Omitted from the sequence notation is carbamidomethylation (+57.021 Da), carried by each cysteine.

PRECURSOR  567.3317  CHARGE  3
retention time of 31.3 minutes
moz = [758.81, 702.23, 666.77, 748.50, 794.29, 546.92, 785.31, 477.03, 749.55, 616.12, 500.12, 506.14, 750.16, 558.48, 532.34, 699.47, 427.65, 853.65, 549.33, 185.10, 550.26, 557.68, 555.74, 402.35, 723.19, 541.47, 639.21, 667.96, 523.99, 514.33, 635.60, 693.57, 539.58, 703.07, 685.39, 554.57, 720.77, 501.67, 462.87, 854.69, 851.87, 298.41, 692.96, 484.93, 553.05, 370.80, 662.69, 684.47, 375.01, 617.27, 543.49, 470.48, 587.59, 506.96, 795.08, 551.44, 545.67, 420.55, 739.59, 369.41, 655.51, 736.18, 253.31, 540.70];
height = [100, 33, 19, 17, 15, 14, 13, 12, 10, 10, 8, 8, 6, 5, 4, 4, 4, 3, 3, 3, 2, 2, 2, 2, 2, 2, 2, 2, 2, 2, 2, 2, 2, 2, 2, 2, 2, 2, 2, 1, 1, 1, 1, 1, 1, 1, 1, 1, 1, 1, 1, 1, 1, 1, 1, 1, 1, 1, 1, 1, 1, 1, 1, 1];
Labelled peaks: 748.50 = y6, 616.12 = y11++, 666.77 = y12++ +T, 702.23 = y13++ +A, 758.81 = y14++ +I, 506.14 = y14+++, 794.29 = y15++ +A, 185.10 = b2 +IA, 853.65 = b9, 427.65 = b9++, 477.03 = b10++ +V, 785.31 = b15++ or y15-H2O++, 749.55 = y6 iso1, 854.69 = b9 iso1
Candidate peptides:
#1 IAIATGGRIVPRFSEL, 0.99
Mods: none | Calculated monoisotopic mass: 1698.9781 Da | Intensity explained: 70% | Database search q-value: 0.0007 | Species: Homo sapiens | Precursor neutral mass: 1698.973 Da | Residues the ladder does not order: G6-I9, P11-L16

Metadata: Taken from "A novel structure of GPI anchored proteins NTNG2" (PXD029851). The sample derives from Homo sapiens. Recorded for this sample: strain: Expi293F; material: purified protein from PI-PLC-released cell supernatant; genotype: transient expression of HA-NTNG2; extract: HA affinity purification, in-gel chymotrypsin digest. For digestion, chymotrypsin was used. Analysis was carried out on LTQ Orbitrap Velos. Fragment masses are of low resolution, good to about 0.5 m/z.